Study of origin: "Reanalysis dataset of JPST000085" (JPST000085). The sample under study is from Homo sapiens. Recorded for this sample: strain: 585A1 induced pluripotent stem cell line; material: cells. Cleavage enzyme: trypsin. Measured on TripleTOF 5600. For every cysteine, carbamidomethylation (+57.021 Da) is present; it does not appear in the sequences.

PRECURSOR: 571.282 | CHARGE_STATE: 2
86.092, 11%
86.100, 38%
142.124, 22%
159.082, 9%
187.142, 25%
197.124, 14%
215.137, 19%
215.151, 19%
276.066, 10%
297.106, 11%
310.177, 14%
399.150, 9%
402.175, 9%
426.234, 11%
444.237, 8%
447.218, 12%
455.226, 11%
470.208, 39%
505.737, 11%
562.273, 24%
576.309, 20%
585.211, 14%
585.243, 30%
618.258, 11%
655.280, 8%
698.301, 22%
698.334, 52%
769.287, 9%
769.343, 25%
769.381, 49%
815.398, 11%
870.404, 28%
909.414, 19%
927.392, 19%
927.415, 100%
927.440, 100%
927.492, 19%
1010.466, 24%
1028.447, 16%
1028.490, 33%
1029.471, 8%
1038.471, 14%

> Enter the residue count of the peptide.
Number of residues: 10.

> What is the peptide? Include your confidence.
LTGTAIDCYK (confidence 99%)

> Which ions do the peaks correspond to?
310.177 -> y2, 470.208 -> y3, 585.243 -> y4, 769.343 -> y6, 870.404 -> y7, 927.415 -> y8, 1028.490 -> y9, 215.137 -> b2, 444.237 -> b5, 909.414 -> y8-H2O, 1010.466 -> y9-H2O, 505.737 -> y9-H2O²⁺, 426.234 -> b5-H2O, 187.142 -> a2, 562.273 -> parent-H2O²⁺, 276.066 -> internal-DC

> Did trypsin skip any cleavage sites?
No missed cleavages.

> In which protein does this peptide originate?
Pre-mRNA-splicing factor 38A (PRPF38A, Q8NAV1), residues 109 to 118.

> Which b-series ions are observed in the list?
b2 and b5.

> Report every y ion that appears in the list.
y2, y3, y4, y6, y7, y8 and y9.